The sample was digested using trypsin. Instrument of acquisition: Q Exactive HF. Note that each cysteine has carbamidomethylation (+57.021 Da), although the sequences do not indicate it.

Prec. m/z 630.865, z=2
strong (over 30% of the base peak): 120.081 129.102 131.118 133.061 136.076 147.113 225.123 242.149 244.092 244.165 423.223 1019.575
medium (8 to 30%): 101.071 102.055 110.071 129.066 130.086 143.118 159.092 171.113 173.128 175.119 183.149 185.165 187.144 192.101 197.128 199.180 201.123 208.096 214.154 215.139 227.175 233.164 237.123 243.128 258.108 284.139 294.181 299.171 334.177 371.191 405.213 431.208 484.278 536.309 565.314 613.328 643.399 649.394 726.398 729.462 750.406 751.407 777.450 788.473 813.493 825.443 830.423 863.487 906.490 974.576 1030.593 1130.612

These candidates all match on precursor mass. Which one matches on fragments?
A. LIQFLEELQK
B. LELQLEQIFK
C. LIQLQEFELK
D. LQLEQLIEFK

Option D: LQLEQLIEFK. Matched fragment ions of the b and y series: 3 for A, 5 for B, 4 for C and 10 for D.

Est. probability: 0.99
Peak annotations: 242.149 b2; 1019.575 y8; 120.081 imm(F); 129.102 y1-H2O; 225.123 b2-NH3; 147.113 y1; 423.223 y3; 294.181 y2; 906.490 y7; 371.191 int QLE; 565.314 y9-H2O²⁺; 405.213 y3-H2O; 536.309 y4; 101.071 imm(Q); 484.278 b4; 130.086 y1-NH3; 1130.612 y9-NH3; 214.154 a2; 102.055 imm(E); 777.450 y6; 649.394 y5